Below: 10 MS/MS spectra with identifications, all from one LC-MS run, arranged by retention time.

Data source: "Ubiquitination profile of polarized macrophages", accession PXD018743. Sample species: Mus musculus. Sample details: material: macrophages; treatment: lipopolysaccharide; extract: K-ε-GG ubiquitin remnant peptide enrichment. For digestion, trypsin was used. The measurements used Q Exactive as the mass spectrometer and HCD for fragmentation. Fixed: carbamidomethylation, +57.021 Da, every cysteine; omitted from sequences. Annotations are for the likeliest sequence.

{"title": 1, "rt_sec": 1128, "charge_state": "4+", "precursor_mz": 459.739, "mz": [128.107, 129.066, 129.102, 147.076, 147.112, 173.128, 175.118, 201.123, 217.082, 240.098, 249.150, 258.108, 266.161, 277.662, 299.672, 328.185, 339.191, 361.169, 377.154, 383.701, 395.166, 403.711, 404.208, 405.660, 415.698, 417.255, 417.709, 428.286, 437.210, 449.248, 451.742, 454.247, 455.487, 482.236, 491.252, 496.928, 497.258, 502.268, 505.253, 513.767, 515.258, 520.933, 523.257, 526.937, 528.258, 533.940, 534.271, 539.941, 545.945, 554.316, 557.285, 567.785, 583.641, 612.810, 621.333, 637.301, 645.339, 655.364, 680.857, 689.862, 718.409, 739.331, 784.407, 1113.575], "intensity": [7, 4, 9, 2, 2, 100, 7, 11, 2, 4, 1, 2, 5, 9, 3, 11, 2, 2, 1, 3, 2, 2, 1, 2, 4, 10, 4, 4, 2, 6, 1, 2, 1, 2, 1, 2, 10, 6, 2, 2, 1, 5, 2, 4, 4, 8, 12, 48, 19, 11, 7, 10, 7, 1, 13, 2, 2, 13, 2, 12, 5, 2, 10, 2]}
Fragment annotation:
173.128	a2
175.118	y1
201.123	b2
217.082	internal SE
240.098	internal EQ-H2O
258.108	internal EQ
266.161	internal HK
277.662	y3²⁺
328.185	y4²⁺
377.154	internal EQH-H2O
383.701	y5-H2O²⁺
395.166	internal EQH
417.255	y2
449.248	y6²⁺
455.487	parent-NH3⁴⁺
482.236	internal HKSE
505.253	y7-NH3²⁺
513.767	y7²⁺
545.945	y12³⁺
554.316	y3
557.285	y8²⁺
583.641	y13³⁺
621.333	y9²⁺
655.364	y4
680.857	y10-H2O²⁺
689.862	y10²⁺
784.407	y5
1113.575	y8
Proposed peptide: SIEQHKSEIETHK(+114.04)R [very high, 99%]
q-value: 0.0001
Protein match: Interferon-induced very large GTPase 1 (Gvin1, Q80SU7)
Protein positions: 1305-1318
Order not fixed by the main ion series: E3-Q4

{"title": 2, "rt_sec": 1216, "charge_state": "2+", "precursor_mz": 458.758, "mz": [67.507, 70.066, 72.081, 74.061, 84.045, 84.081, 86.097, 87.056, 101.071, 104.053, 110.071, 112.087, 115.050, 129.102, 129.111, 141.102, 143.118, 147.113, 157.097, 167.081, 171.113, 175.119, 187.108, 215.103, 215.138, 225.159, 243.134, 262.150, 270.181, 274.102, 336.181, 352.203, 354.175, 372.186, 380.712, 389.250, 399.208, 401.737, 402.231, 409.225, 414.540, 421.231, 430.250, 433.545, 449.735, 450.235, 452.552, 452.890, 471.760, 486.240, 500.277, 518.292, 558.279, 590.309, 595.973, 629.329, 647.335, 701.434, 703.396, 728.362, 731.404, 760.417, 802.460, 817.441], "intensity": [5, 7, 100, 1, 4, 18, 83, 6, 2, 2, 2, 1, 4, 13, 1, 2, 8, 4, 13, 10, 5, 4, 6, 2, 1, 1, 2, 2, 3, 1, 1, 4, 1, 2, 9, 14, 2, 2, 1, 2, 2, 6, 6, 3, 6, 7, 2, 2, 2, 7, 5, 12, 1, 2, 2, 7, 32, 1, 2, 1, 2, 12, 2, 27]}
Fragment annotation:
72.081	immonium V
84.045	immonium E-H2O
84.081	immonium K-NH3
86.097	immonium L/I
129.102	a2
143.118	internal GI-CO
147.113	y1
157.097	b2
171.113	internal GI
215.138	internal IE-CO
243.134	internal IE
270.181	b3
354.175	internal EK(+114.04)-H2O
372.186	internal EK(+114.04)
380.712	y5²⁺
389.250	y2
409.225	y6²⁺
500.277	y3-H2O
518.292	y3
629.329	y4-H2O
647.335	y4
760.417	y5
817.441	y6
Proposed peptide: VGIEEK(+114.04)K [very high, 99%]
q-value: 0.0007
Order not fixed by the main ion series: none

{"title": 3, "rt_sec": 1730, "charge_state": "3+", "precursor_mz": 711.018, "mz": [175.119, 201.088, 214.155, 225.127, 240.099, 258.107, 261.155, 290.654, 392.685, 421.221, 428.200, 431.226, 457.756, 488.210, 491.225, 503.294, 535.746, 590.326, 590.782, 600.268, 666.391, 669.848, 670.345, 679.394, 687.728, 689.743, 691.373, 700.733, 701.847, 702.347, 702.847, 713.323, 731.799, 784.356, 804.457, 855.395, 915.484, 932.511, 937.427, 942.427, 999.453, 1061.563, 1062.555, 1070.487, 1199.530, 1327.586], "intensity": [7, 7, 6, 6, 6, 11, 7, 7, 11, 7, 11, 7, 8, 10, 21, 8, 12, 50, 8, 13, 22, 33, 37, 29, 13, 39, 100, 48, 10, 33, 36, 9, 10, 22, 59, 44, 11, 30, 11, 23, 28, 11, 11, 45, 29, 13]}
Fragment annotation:
201.088	internal AE
240.099	internal EQ-H2O
258.107	internal EQ
261.155	y2
392.685	b7²⁺
428.200	b8²⁺
431.226	internal TSK(+114.04)
457.756	y7-H2O²⁺
488.210	b4
491.225	b10-H2O²⁺
503.294	y3
535.746	b11²⁺
590.326	y4
600.268	b12²⁺
691.373	y5
713.323	b6
784.356	b7
804.457	y6
855.395	b8
915.484	y7-NH3
932.511	y7
942.427	b9
999.453	b10
1061.563	y8
1070.487	b11
1199.530	b12
1327.586	b13
Proposed peptide: DSERPQAASGAEQLTSK(+114.04)NK [very high, 99%]
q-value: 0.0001
Protein match: Centromere-associated protein E (Cenpe, Q6RT24)
Protein positions: 2203-2221
Order not fixed by the main ion series: D1-R4, P5-Q6, N18-K19

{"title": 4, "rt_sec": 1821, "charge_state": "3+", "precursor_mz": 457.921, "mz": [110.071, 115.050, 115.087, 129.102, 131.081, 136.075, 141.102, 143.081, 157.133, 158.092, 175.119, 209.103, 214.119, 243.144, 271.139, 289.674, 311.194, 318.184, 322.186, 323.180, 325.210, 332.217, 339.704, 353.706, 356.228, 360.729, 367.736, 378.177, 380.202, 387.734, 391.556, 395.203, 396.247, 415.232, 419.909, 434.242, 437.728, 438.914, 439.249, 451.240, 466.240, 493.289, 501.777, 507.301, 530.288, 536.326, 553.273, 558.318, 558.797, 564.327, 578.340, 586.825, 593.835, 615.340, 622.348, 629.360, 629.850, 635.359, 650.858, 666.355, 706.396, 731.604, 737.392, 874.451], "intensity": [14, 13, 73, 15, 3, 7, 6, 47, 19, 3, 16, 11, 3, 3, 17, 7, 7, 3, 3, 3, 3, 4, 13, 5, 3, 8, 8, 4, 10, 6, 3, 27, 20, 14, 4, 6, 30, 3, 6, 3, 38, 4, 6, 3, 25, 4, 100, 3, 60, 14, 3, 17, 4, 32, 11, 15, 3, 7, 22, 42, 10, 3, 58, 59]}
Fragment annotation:
110.071	immonium H
115.087	a2
136.075	immonium Y
143.081	b2
158.092	y1-NH3
175.119	y1
209.103	internal HA
318.184	b5²⁺
322.186	internal HAL
353.706	b6²⁺
356.228	internal IK(+114.04)
378.177	y3-NH3
380.202	internal K(+114.04)H
395.203	y3
434.242	y11³⁺
437.728	y8²⁺
451.240	internal K(+114.04)HA
466.240	y4
493.289	internal IK(+114.04)H
553.273	y5
558.797	y9²⁺
564.327	internal AIK(+114.04)H
615.340	y10²⁺
635.359	b5
650.858	y11²⁺
666.355	y6
706.396	b6
737.392	y7
874.451	y8
Proposed peptide: AAIK(+114.04)HALSAGYR [very high, 99%]
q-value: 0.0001
Order not fixed by the main ion series: G10-Y11

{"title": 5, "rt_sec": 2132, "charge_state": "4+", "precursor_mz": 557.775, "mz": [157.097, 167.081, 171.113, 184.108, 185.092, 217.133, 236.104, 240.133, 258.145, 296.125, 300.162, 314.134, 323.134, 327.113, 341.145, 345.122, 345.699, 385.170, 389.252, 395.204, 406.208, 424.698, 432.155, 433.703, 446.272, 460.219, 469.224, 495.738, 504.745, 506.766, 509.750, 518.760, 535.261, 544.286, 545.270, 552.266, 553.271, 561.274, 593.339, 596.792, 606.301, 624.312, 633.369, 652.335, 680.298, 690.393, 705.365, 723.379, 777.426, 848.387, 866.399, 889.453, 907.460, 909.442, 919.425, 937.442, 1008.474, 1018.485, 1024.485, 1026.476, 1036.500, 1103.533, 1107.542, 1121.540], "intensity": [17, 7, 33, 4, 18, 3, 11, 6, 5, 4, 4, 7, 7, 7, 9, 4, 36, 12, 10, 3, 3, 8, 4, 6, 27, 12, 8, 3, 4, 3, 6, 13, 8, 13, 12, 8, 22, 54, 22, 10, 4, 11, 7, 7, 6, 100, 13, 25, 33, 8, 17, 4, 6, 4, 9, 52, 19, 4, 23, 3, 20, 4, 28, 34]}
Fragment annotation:
157.097	internal PS-CO
167.081	internal PS-H2O
171.113	b2
185.092	internal PS
240.133	b3-H2O
258.145	b3
296.125	internal PSE-H2O
314.134	internal PSE
327.113	internal PSC-H2O
345.122	internal PSC
345.699	y5²⁺
385.170	internal APSE
389.252	y2
395.204	internal SVAH
432.155	internal PSCS
446.272	y3
509.750	b11-H2O²⁺
518.760	b11²⁺
544.286	internal PFGK(+114.04)
545.270	b12-H2O²⁺
552.266	y9-H2O²⁺
553.271	parent-H2O⁴⁺
561.274	y9²⁺
593.339	y4
596.792	y10²⁺
652.335	b7
690.393	y5
705.365	b8-H2O
723.379	b8
777.426	y6
889.453	b10-H2O
907.460	b10
1018.485	b11-H2O
1024.485	y8
1036.500	b11
1103.533	y9-H2O
1107.542	b12
1121.540	y9
Proposed peptide: VASVAHSAPSEAPSCSPFGK(+114.04)K [very high, 99%]
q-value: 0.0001
Protein match: 55 kDa erythrocyte membrane protein (Mpp1, P70290)
Protein positions: 228-248
Order not fixed by the main ion series: V1-A2, V4-S7, P9-S10, S14-C15, K20-K21

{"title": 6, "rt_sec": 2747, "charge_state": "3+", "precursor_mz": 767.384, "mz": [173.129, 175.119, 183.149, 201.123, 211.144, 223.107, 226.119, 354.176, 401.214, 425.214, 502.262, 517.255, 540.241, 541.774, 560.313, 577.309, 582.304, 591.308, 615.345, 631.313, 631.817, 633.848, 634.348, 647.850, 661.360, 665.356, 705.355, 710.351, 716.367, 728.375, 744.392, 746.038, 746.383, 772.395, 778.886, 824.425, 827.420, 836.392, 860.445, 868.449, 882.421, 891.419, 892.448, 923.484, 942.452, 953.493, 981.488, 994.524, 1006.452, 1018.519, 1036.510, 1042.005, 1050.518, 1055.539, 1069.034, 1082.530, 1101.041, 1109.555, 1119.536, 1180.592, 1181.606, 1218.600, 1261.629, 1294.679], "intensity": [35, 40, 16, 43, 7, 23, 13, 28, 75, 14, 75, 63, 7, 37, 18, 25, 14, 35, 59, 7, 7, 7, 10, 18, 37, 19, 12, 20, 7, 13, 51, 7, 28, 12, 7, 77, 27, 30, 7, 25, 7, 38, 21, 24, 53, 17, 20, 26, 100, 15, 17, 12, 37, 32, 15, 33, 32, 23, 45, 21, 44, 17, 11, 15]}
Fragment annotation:
173.129	a2
175.119	y1
201.123	b2
401.214	y3
502.262	y4
517.255	b4
541.774	b8²⁺
582.304	b9-H2O²⁺
591.308	b9²⁺
615.345	y5
647.850	b10²⁺
744.392	y6
778.886	b12²⁺
827.420	y7-CH4SO
860.445	y14-CH4SO²⁺
891.419	y7
892.448	y14²⁺
942.452	y8-CH4SO
953.493	b7
1006.452	y8
1018.519	y16-CH4SO²⁺
1042.005	y16-NH3²⁺
1050.518	y16²⁺
1055.539	y9-CH4SO
1069.034	y17-CH4SO²⁺
1082.530	b8
1101.041	y17²⁺
1119.536	y9
1181.606	b9
1218.600	y10
1294.679	b10
Proposed peptide: VTCRPPK(+114.04)EVIDM(+15.99)ELTPER [very high, 99%]
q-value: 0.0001
Protein match: E3 ubiquitin-protein ligase RNF213 (Rnf213, E9Q555)
Protein positions: 2091-2108
Order not fixed by the main ion series: C3-R4, P5-K7, P16-E17

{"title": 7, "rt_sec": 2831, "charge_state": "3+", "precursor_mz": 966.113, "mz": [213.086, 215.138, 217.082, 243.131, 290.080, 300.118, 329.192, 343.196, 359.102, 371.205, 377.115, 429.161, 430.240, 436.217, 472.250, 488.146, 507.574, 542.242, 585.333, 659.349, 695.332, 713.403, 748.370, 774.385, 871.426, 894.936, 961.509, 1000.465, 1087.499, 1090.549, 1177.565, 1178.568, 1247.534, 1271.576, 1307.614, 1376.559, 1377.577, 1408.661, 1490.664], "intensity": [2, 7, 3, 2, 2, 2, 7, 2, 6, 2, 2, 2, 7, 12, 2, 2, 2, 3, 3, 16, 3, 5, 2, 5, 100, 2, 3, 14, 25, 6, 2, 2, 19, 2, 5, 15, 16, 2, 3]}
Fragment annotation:
213.086	internal PD
215.138	b2
217.082	internal ES
243.131	internal LE
290.080	internal EC
329.192	y3
343.196	b3
371.205	internal QK(+114.04)
429.161	internal SEPD
430.240	y4
436.217	y8²⁺
472.250	b7-H2O²⁺
585.333	b4
659.349	y6
695.332	b11-H2O²⁺
871.426	y8
961.509	b7
1000.465	y9
1087.499	y10
1090.549	b8
1247.534	y11
1376.559	y12
Proposed peptide: TLQK(+114.04)QTFESETLECSEPDTQTGPR [very high, 99%]
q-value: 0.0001
Protein match: Dedicator of cytokinesis protein 8 (Dock8, Q8C147)
Protein positions: 157-180
Order not fixed by the main ion series: T1-L2, Q5-F7, S9-L12, P17-D18, T19-Q20, G22-R24

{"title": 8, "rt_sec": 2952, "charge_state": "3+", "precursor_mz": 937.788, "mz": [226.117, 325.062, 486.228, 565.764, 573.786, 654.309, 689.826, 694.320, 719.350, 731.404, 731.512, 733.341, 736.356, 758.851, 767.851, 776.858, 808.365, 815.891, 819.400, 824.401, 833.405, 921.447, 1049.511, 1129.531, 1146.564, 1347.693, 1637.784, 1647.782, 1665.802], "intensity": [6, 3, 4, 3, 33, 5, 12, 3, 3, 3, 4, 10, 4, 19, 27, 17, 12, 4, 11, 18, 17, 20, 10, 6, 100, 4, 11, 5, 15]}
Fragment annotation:
226.117	internal PQ
486.228	b3
573.786	y10²⁺
654.309	b10²⁺
689.826	b11²⁺
694.320	y6
719.350	b5-NH3
733.341	b12²⁺
767.851	b13-H2O²⁺
776.858	b13²⁺
808.365	y7
824.401	b14-H2O²⁺
833.405	b14²⁺
921.447	y8
1049.511	y9
1129.531	y10-NH3
1146.564	y10
1647.782	b14-H2O
1665.802	b14
Proposed peptide: NEK(+114.04)HLFHGTEASSLPQLNSNGFNR [high, 90%]
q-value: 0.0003
Protein match: Protein mono-ADP-ribosyltransferase PARP14 (Parp14, Q2EMV9)
Protein positions: 1692-1715
Order not fixed by the main ion series: N1-K3, H4-E10, S19-R24

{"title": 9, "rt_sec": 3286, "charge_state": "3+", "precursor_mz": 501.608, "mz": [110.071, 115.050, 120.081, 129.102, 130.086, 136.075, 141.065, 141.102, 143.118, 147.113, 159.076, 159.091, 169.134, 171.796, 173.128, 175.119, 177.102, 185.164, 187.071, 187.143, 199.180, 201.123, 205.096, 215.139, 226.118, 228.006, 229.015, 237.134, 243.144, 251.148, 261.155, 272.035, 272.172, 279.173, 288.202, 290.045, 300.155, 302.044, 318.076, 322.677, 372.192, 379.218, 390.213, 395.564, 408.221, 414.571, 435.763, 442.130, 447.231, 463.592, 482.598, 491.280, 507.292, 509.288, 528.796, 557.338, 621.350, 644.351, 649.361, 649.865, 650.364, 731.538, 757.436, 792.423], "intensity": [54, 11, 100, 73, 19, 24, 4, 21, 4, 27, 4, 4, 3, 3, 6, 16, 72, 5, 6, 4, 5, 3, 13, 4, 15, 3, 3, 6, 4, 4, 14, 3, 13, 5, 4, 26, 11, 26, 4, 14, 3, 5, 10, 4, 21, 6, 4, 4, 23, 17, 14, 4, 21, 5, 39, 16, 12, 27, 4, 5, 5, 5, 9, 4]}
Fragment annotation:
110.071	immonium H
120.081	immonium F
129.102	y1-H2O
130.086	y1-NH3
147.113	y1
159.076	internal GE-CO
177.102	a2
187.071	internal GE
205.096	b2
237.134	internal HV
243.144	y2-H2O
251.148	internal IH
261.155	y2
300.155	internal GEL
322.677	y5²⁺
379.218	y6²⁺
390.213	y3-H2O
408.221	y3
435.763	y7²⁺
447.231	b3
482.598	y11³⁺
491.280	y8-H2O²⁺
507.292	y4
528.796	y9²⁺
644.351	y5
649.865	y10²⁺
650.364	y10²⁺ 13C
757.436	y6
Proposed peptide: GFK(+114.04)GELIHVFNK [very high, 99%]
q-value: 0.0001
Protein match: Cytosolic 5'-nucleotidase 3A (Nt5c3a, Q9D020)
Protein positions: 236-247
Order not fixed by the main ion series: G4-E5

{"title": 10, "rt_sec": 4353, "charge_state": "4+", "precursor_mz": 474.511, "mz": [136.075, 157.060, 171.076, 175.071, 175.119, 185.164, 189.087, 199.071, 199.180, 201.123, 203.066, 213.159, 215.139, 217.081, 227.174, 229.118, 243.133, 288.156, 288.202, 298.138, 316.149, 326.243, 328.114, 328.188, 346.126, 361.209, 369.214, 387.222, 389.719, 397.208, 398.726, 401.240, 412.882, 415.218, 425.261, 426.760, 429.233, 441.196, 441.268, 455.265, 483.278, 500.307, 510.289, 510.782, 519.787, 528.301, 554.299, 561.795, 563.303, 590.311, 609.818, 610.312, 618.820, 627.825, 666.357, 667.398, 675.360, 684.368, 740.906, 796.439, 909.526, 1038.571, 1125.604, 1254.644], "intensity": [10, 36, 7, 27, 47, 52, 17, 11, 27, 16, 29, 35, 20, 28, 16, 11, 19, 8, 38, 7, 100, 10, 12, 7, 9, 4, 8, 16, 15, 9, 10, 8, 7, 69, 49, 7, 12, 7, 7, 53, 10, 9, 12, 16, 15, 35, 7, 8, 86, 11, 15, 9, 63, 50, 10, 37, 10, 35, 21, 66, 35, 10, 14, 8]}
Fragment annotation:
175.071	a2
175.119	y1
185.164	internal LV-CO
189.087	internal ES-CO
199.071	internal ES-H2O
199.180	internal LL-CO
201.123	internal DL-CO
203.066	b2
213.159	internal LV
215.139	internal LE-CO
217.081	internal ES
227.174	internal LL
229.118	internal DL
243.133	internal LE
288.156	a3
288.202	y2
298.138	b3-H2O
316.149	b3
326.243	internal LVL
328.114	internal ESE-H2O
328.188	internal DLV
346.126	internal ESE
387.222	a4
389.719	y5-H2O²⁺
397.208	b4-H2O
398.726	y5²⁺
415.218	b4
425.261	y3
441.268	internal DLVL
455.265	y6²⁺
500.307	a5
510.289	b5-H2O
510.782	y7-H2O²⁺
519.787	y7²⁺
528.301	b5
554.299	y8-H2O²⁺
563.303	y8²⁺
618.820	y9-H2O²⁺
627.825	y9²⁺
667.398	y4
675.360	y10-H2O²⁺
684.368	y10²⁺
740.906	y11²⁺
796.439	y5
909.526	y6
1038.571	y7
1125.604	y8
1254.644	y9
Proposed peptide: SDLVLLESEIEK(+114.04)HIR [very high, 99%]
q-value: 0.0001
Protein match: Schlafen family member 2 (Slfn2, Q9Z0I6)
Protein positions: 286-300
Order not fixed by the main ion series: S1-D2